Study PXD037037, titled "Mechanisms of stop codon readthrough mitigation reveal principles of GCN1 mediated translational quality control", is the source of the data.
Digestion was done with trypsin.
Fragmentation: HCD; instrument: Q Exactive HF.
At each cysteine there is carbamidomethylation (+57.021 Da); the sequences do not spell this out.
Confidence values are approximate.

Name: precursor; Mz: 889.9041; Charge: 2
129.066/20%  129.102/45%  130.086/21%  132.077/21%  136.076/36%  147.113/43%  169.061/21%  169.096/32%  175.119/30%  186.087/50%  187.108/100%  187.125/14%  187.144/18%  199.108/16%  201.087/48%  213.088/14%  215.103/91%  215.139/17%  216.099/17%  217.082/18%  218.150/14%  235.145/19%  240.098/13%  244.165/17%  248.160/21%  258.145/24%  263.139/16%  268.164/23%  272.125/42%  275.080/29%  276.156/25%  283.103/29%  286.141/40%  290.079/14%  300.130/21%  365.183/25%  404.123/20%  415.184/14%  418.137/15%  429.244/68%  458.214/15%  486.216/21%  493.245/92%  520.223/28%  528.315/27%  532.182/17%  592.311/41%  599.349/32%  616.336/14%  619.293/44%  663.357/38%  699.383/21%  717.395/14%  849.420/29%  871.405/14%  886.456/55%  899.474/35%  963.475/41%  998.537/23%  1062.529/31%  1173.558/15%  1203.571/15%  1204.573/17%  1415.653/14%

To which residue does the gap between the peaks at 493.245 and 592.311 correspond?
Spacing 99.066 -> valine (V), residue mass 99.068.

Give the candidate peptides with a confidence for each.
- GQNCEQVNWAVGAM(ox)AK, probability 99%

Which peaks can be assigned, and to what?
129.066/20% [unassigned]  129.102/45% [y1-H2O]  130.086/21% [y1-NH3]  132.077/21% [unassigned]  136.076/36% [unassigned]  147.113/43% [y1]  169.061/21% [b2-NH3]  169.096/32% [unassigned]  175.119/30% [unassigned]  186.087/50% [b2]  187.108/100% [unassigned]  187.125/14% [unassigned]  187.144/18% [unassigned]  199.108/16% [unassigned]  201.087/48% [unassigned]  213.088/14% [unassigned]  215.103/91% [unassigned]  215.139/17% [unassigned]  216.099/17% [unassigned]  217.082/18% [unassigned]  218.150/14% [y2]  235.145/19% [unassigned]  240.098/13% [unassigned]  244.165/17% [unassigned]  248.160/21% [unassigned]  258.145/24% [unassigned]  263.139/16% [unassigned]  268.164/23% [unassigned]  272.125/42% [unassigned]  275.080/29% [unassigned]  276.156/25% [unassigned]  283.103/29% [b3-NH3]  286.141/40% [unassigned]  290.079/14% [unassigned]  300.130/21% [b3]  365.183/25% [y3]  404.123/20% [internal-NCE]  415.184/14% [unassigned]  418.137/15% [internal-CEQ]  429.244/68% [y5-CH4SO]  458.214/15% [unassigned]  486.216/21% [unassigned]  493.245/92% [y5]  520.223/28% [unassigned]  528.315/27% [y6-CH4SO]  532.182/17% [internal-QNCE]  592.311/41% [y6]  599.349/32% [y7-CH4SO]  616.336/14% [unassigned]  619.293/44% [unassigned]  663.357/38% [y7]  699.383/21% [unassigned]  717.395/14% [unassigned]  849.420/29% [y8]  871.405/14% [unassigned]  886.456/55% [unassigned]  899.474/35% [y9-CH4SO]  963.475/41% [y9]  998.537/23% [y10-CH4SO]  1062.529/31% [y10]  1173.558/15% [y11-NH3]  1203.571/15% [unassigned]  1204.573/17% [unassigned]  1415.653/14% [unassigned]

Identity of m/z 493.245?
The peak at m/z 493.245 is the ion y5, which here means the last 5 residues (GAMAK), charge 1+.

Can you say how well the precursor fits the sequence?
Computed m/z 889.9011, giving +3.4 ppm error.